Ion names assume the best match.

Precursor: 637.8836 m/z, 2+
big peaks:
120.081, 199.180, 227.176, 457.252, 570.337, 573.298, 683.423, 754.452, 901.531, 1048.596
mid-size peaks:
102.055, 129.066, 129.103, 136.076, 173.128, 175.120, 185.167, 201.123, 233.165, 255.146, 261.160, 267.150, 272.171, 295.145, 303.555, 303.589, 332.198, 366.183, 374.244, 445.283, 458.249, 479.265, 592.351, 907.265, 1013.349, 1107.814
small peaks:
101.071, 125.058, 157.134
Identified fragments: y1+ +R at 175.120, y2+ +P at 272.171, y4+ +GQ at 457.252, y5+ +L at 570.337, y6+ +L at 683.423, y7+ +A at 754.452, y8+ +F at 901.531, y9+ +F at 1048.596, b2+ +II at 227.176, b3+ +F at 374.244, b5+ +FA at 592.351, y2-NH3+ at 255.146, a2+ at 199.180, internal-IF-CO at 233.165, internal-IF at 261.160, internal-FF-CO at 267.150, internal-FF at 295.145, internal-FAL at 332.198, internal-FFA at 366.183, internal-FALL at 445.283, internal-IFFA at 479.265, Imm-Q at 101.071, Imm-F at 120.081
Peptide: IIFFALLGQPR (99%)
Chemical formula: C63H99N15O13 | Precursor mass error: -1.6 ppm | Intensity explained: 80% | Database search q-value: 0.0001 | Measured neutral mass: 1273.753 Da | Order taken from the database: G8-Q9

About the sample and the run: The biological source of the sample is Bos taurus. Recorded for this sample: strain: German Holstein; material: kidney cortex and medulla; medium: total mixed ration, 15% crude protein. Peptides were produced with trypsin as the protease. Measurements were performed with Q Exactive HF as the instrument.